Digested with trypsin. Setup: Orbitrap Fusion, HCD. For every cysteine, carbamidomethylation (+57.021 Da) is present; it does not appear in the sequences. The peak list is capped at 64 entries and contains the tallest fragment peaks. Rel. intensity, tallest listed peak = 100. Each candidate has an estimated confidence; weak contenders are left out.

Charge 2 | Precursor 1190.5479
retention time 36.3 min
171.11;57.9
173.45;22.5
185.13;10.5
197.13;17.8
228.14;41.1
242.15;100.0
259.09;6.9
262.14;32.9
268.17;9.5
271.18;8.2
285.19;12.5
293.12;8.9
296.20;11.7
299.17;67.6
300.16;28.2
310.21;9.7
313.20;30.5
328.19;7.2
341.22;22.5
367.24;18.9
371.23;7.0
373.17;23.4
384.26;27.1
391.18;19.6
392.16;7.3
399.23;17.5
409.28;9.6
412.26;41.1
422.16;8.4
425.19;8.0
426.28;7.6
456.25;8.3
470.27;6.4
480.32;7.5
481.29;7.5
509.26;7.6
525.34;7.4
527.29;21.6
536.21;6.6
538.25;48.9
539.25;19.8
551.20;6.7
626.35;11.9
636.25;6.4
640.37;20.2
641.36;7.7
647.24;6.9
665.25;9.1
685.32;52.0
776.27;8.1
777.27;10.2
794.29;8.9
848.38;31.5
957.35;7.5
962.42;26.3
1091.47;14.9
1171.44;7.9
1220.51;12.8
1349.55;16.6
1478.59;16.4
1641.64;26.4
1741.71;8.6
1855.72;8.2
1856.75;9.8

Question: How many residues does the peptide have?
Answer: 20 residues.

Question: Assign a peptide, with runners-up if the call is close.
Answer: IGAVALDVYEEEENYFFEDK
How sure: 0.99
Other contenders: none close

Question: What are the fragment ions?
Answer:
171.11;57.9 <b2>
173.45;22.5 <?>
185.13;10.5 <internal AL>
197.13;17.8 <?>
228.14;41.1 <internal GAV>
242.15;100.0 <b3>
259.09;6.9 <internal EE>
262.14;32.9 <y2>
268.17;9.5 <?>
271.18;8.2 <?>
285.19;12.5 <?>
293.12;8.9 <internal YE>
296.20;11.7 <?>
299.17;67.6 <internal GAVA>
300.16;28.2 <?>
310.21;9.7 <?>
313.20;30.5 <?>
328.19;7.2 <internal LDV>
341.22;22.5 <b4>
367.24;18.9 <?>
371.23;7.0 <?>
373.17;23.4 <y3-H2O>
384.26;27.1 <a5>
391.18;19.6 <y3>
392.16;7.3 <?>
399.23;17.5 <internal VALD>
409.28;9.6 <?>
412.26;41.1 <b5>
422.16;8.4 <internal YEE>
425.19;8.0 <?>
426.28;7.6 <?>
456.25;8.3 <?>
470.27;6.4 <?>
480.32;7.5 <?>
481.29;7.5 <?>
509.26;7.6 <?>
525.34;7.4 <b6>
527.29;21.6 <?>
536.21;6.6 <?>
538.25;48.9 <y4>
539.25;19.8 <?>
551.20;6.7 <internal YEEE>
626.35;11.9 <?>
636.25;6.4 <?>
640.37;20.2 <b7>
641.36;7.7 <?>
647.24;6.9 <?>
665.25;9.1 <?>
685.32;52.0 <y5>
776.27;8.1 <?>
777.27;10.2 <?>
794.29;8.9 <?>
848.38;31.5 <y6>
957.35;7.5 <?>
962.42;26.3 <y7>
1091.47;14.9 <y8>
1171.44;7.9 <?>
1220.51;12.8 <y9>
1349.55;16.6 <y10>
1478.59;16.4 <y11>
1641.64;26.4 <y12>
1741.71;8.6 <?>
1855.72;8.2 <?>
1856.75;9.8 <?>

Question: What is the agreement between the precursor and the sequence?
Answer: The calculated m/z equals 1190.5470; accordingly, the error equals +0.8 ppm.